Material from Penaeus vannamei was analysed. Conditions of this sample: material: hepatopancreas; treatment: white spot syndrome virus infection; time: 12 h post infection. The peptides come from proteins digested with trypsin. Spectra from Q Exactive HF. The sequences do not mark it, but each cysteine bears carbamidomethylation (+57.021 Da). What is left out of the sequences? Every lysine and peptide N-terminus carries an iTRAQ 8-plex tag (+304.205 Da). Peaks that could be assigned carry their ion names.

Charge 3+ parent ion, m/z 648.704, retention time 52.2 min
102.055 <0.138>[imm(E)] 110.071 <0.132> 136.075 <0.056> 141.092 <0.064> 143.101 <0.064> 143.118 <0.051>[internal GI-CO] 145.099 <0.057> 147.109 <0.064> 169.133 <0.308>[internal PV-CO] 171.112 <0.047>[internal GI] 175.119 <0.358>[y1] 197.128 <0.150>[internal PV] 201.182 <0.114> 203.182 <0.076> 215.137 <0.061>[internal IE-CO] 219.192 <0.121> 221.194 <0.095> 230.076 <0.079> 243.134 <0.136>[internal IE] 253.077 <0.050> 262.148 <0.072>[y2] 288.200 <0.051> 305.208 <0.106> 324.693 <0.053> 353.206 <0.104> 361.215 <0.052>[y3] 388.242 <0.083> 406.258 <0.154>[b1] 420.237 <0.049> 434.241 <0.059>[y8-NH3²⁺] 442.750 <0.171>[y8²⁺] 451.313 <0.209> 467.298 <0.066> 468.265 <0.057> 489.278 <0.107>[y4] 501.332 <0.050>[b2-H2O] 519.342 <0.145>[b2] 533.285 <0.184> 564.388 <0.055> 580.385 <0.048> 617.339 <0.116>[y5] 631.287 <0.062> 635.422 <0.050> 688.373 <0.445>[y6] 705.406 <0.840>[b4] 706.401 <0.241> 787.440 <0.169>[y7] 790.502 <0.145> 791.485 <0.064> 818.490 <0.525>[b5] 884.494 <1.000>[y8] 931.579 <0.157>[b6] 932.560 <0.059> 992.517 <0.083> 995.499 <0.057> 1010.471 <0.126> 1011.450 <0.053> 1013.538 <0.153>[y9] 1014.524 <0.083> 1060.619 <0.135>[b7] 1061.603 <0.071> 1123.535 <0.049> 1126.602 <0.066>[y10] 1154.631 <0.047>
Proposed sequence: TIEGILEPVAQQVSR
Est. probability: 99%
PTMs: only the fixed ones; Formula: C78[13C]7H146N23[15N]O27; Calculated mass: 1943.0994 Da; Matched intensity: 64%; Backbone bonds with an ion: 13 of 14; From protein: Vinculin (C7M84_023675, A0A423U369); Location: 8-22; Protein's organism: Penaeus vannamei; Neutral mass: 1943.090 Da; Order not shown by the fragments: E3-G4